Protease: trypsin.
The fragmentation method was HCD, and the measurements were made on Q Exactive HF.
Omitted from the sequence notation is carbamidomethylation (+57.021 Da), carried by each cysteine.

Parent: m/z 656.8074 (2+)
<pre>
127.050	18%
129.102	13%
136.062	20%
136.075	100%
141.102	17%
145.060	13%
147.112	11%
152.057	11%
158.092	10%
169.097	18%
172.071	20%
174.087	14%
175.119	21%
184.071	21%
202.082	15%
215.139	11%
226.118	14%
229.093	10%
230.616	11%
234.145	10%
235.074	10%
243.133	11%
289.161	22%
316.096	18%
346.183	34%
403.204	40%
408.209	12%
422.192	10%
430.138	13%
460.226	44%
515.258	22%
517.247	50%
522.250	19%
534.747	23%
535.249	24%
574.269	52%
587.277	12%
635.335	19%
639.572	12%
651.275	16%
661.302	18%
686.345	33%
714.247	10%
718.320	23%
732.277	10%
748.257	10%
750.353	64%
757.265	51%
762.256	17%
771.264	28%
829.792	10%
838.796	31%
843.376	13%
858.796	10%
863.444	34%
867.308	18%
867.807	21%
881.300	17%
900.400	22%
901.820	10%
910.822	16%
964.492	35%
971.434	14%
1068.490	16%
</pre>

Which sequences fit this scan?
  NSM[Oxidation]TLDLNSSSK [almost certain]

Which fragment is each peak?
  964.492 y9
  863.444 y8
  184.071 b2-H2O
  635.335 y6
  522.250 y5
  202.082 b2
  174.087 a2
  129.102 y1-H2O
  408.209 y4
  147.112 y1
  234.145 y2
Looks chimeric with: LEPAGPACPEGGR/2 at m/z 655.81, with y1 175.119, b2 243.133, y3 289.161, y5 515.258, y8 843.376, y9 900.400, y10 971.434, y11 1068.490